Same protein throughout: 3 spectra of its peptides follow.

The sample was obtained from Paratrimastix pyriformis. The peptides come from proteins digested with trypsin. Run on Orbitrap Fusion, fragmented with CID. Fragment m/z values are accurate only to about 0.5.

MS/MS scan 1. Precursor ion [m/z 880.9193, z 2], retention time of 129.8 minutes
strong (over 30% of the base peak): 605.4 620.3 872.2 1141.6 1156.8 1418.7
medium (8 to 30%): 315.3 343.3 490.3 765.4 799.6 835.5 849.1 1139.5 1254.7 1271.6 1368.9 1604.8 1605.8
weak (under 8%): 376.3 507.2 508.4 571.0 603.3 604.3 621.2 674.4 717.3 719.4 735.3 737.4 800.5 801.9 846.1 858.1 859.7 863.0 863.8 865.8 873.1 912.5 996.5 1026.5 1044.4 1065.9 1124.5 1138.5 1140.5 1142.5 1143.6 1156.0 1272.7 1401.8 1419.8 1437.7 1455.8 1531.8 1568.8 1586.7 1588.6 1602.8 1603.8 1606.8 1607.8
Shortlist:
1. [+229.1629]-IFDC[+57.0215]FNDLNSMR	99%
Peak identities: {"1156.8": "y9", "605.4": "b3", "1141.6": "b7", "620.3": "y5", "1418.7": "y11", "872.2": "p-H2O²⁺", "849.1": "y7", "1271.6": "y10", "490.3": "b2", "343.3": "b1", "1254.7": "b8", "1139.5": "y9-NH3", "1368.9": "b9", "315.3": "a1", "765.4": "b4", "621.2": "y5 M+1", "912.5": "b5", "1026.5": "b6", "996.5": "y8", "1142.5": "b7 M+1", "1586.7": "b11", "1455.8": "b10", "507.2": "y4", "1419.8": "y11 M+1", "603.3": "y5-NH3", "735.3": "y6", "737.4": "a4", "1140.5": "y9-NH3 M+1", "1138.5": "y9-H2O", "1568.8": "b11-H2O", "376.3": "y3-NH3", "1124.5": "b7-NH3", "1437.7": "b10-H2O", "1272.7": "y10 M+1", "717.3": "y6-H2O"}

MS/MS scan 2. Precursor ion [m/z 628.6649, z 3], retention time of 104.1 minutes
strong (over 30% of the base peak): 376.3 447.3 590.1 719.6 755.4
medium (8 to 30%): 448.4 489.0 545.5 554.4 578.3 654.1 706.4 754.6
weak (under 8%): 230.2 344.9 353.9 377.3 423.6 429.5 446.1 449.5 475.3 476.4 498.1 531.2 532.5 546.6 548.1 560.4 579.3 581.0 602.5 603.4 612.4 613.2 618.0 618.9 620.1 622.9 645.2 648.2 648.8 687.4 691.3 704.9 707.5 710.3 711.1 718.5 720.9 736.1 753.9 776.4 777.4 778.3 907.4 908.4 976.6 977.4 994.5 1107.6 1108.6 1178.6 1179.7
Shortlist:
1. [+229.1629]-MQEGTMSLAQMAK[+229.1629]	99%
Peak identities: {"719.6": "b11²⁺", "447.3": "y2", "590.1": "b9²⁺", "376.3": "y1", "578.3": "y3", "654.1": "b10²⁺", "554.4": "b8²⁺", "754.6": "b12²⁺", "448.4": "y2 M+1", "706.4": "y4", "489.0": "y7²⁺ or b7-H2O²⁺", "377.3": "y1 M+1", "777.4": "y5", "579.3": "y3 M+1", "907.4": "b6", "353.9": "y4²⁺", "994.5": "b7", "908.4": "b6 M+1", "707.5": "y4 M+1", "778.3": "y5 M+1", "1178.6": "b9", "1107.6": "b8"}

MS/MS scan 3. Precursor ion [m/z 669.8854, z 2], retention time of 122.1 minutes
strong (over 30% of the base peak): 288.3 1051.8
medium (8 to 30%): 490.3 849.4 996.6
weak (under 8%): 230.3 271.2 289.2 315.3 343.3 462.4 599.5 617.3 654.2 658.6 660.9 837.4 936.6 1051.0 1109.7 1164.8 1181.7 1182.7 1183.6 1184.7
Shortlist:
1. [+229.1629]-LFPSYVDLR	99%
Peak identities: {"1051.8": "b7", "288.3": "y2", "490.3": "b2", "849.4": "y7", "996.6": "y8", "343.3": "b1", "660.9": "p-H2O²⁺", "936.6": "b6", "837.4": "b5", "271.2": "y2-NH3", "1164.8": "b8", "315.3": "a1", "462.4": "a2"}

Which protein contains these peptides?
acetyl-CoA carboxytransferase (PAPYR_5624, A0ABQ8UHD7).

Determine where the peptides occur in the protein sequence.
MQEGTMSLAQMAK (126-138), LFPSYVDLR (338-346), IFDCFNDLNSMR (821-832).

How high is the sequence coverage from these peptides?
34 of 1345 residues covered (3%).